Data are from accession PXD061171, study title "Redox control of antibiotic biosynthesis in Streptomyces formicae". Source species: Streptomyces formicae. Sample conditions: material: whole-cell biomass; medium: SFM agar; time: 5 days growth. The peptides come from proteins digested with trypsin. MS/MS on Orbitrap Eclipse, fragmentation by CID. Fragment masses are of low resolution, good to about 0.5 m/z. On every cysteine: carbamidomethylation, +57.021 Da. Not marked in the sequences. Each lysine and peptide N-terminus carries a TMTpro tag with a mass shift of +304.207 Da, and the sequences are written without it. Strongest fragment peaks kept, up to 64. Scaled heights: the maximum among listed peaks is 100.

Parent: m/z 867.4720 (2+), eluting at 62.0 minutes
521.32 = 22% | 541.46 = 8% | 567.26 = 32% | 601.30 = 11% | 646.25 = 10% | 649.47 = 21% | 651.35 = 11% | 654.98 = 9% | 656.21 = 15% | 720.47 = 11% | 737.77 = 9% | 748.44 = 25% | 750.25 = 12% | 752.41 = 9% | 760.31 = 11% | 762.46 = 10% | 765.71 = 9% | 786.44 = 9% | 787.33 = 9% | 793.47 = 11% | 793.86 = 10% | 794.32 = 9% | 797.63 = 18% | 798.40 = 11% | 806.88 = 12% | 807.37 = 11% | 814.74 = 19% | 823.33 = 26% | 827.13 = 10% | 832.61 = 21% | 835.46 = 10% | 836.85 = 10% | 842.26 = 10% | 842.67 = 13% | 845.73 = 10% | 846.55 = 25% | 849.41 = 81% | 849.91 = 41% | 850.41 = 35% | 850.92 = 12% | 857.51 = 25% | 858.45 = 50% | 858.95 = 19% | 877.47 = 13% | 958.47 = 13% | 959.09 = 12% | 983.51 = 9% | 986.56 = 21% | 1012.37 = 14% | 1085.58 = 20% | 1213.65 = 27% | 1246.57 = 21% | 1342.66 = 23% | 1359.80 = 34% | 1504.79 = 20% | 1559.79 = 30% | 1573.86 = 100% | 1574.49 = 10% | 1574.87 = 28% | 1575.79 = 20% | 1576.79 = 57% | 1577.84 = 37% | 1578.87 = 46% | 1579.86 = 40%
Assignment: SEQVEANALIAER (confident, 99%)
PTMs: only the fixed ones | Formula: C67[13C]7H125N19[15N]2O26 | Theoretical neutral mass: 1732.9280 Da | Mass error: +0.8 ppm | Explained intensity: 27% | Cleavages seen: 10 of 12 | Protein: Transcriptional regulator, GntR family (KY5_5188, A0A291QFB4) | Residues: 112-124 | Species: Streptomyces formicae
Ion assignments:
521.32 = 22% <b(2)> | 541.46 = 8% <?> | 567.26 = 32% <?> | 601.30 = 11% <y(5)> | 646.25 = 10% <?> | 649.47 = 21% <b(3)> | 651.35 = 11% <?> | 654.98 = 9% <?> | 656.21 = 15% <?> | 720.47 = 11% <a(4)> | 737.77 = 9% <?> | 748.44 = 25% <b(4)> | 750.25 = 12% <?> | 752.41 = 9% <?> | 760.31 = 11% <?> | 762.46 = 10% <?> | 765.71 = 9% <?> | 786.44 = 9% <y(7)> | 787.33 = 9% <?> | 793.47 = 11% <?> | 793.86 = 10% <?> | 794.32 = 9% <?> | 797.63 = 18% <?> | 798.40 = 11% <?> | 806.88 = 12% <?> | 807.37 = 11% <?> | 814.74 = 19% <?> | 823.33 = 26% <?> | 827.13 = 10% <?> | 832.61 = 21% <?> | 835.46 = 10% <?> | 836.85 = 10% <?> | 842.26 = 10% <?> | 842.67 = 13% <?> | 845.73 = 10% <?> | 846.55 = 25% <?> | 849.41 = 81% <?> | 849.91 = 41% <?> | 850.41 = 35% <?> | 850.92 = 12% <?> | 857.51 = 25% <y(8)> | 858.45 = 50% <precursor-H2O++> | 858.95 = 19% <?> | 877.47 = 13% <b(5)> | 958.47 = 13% <?> | 959.09 = 12% <?> | 983.51 = 9% <?> | 986.56 = 21% <y(9)> | 1012.37 = 14% <?> | 1085.58 = 20% <y(10)> | 1213.65 = 27% <y(11)> | 1246.57 = 21% <b(9)> | 1342.66 = 23% <y(12)> | 1359.80 = 34% <b(10)> | 1504.79 = 20% <?> | 1559.79 = 30% <b(12)> | 1573.86 = 100% <?> | 1574.49 = 10% <?> | 1574.87 = 28% <?> | 1575.79 = 20% <?> | 1576.79 = 57% <?> | 1577.84 = 37% <?> | 1578.87 = 46% <?> | 1579.86 = 40% <?>